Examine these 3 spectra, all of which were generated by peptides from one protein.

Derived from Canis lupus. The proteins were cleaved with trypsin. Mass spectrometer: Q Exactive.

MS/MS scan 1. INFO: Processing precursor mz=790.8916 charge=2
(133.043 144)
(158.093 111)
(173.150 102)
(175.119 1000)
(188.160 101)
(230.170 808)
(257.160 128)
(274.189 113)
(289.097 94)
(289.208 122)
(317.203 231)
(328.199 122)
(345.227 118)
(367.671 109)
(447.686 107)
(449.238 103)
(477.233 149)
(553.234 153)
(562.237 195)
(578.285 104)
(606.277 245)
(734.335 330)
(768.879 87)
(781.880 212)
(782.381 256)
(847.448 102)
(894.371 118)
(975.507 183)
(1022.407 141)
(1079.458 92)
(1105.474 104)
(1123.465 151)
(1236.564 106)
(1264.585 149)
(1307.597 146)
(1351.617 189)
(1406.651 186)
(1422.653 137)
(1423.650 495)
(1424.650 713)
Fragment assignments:
175.119,y1 +R
274.189,y2 +V
345.227,y3 +A
847.448,y7
975.507,y8 +Q
1264.585,y10 +C(+57.02)E
317.203,b1 +(+229.16)-S
477.233,b2 +C(+57.02)
606.277,b3 +E
734.335,b4 +Q
894.371,b5 +C(+57.02)
1123.465,b7 +QT
1236.564,b8 +L
1307.597,b9 +A
1406.651,b10 +V
158.093,y1-NH3
257.160,y2-NH3
328.199,y3-NH3
1105.474,b7-H2O
289.208,a1
449.238,a2
578.285,a3
781.880,parent-H2O 2+
782.381,parent-NH3 2+
289.097,int. QC(+57.02)
133.043,imm(C(cam))
230.170,whole tag
Peptide candidates:
#1 (+229.16)-SC(+57.02)EQC(+57.02)QTLAVR, secure, 99%

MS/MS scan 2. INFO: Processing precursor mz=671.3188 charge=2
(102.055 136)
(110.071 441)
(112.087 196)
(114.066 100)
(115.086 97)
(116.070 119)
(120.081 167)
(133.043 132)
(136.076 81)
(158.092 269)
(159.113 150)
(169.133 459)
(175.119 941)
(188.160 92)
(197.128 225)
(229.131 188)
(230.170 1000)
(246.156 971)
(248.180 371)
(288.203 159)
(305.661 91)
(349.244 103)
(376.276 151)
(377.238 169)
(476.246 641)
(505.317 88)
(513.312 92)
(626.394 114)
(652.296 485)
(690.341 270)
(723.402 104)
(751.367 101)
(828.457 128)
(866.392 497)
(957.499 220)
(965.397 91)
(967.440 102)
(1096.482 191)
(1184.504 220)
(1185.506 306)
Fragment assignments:
175.119,y1 +R
246.156,y2 +A
476.246,y4 +TE
690.341,y6 +VD
965.397,y8 +C(+57.02)D
377.238,b1 +(+229.16)-F
652.296,b3 +C(+57.02)D
751.367,b4 +V
866.392,b5 +D
967.440,b6 +T
1096.482,b7 +E
158.092,y1-NH3
229.131,y2-NH3
349.244,a1
102.055,imm(E)
112.087,imm(R-NH3)
120.081,imm(F)
133.043,imm(C(cam))
230.170,whole tag
Peptide candidates:
#1 (+229.16)-FC(+57.02)DVDTEAR, secure, 99%

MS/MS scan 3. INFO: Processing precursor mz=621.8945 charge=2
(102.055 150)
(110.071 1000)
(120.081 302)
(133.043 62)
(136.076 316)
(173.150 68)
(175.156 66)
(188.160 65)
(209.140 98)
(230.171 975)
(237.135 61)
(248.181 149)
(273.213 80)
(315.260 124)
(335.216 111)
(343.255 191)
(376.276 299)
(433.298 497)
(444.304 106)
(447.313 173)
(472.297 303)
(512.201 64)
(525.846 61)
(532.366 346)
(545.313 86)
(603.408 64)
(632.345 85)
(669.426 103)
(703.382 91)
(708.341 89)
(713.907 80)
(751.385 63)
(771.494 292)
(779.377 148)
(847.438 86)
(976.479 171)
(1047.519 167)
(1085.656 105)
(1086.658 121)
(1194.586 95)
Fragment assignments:
376.276,y1 +K(+229.16)
447.313,y2 +A
603.408,y4 +GV
771.494,y6 +PA
343.255,b1 +(+229.16)-L
472.297,b2 +E
315.260,a1
444.304,a2
102.055,imm(E)
230.171,whole tag
Peptide candidates:
#1 (+229.16)-LEPAGVAK(+229.16), secure, 99%

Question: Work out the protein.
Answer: Coagulation factor XII (F12, A0A8I3NR05).

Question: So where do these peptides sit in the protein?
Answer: LEPAGVAK (153-160), FCDVDTEAR (208-216), SCEQCQTLAVR (427-437).

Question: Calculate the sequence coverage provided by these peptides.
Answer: Of 611 residues, they cover 28 (5%).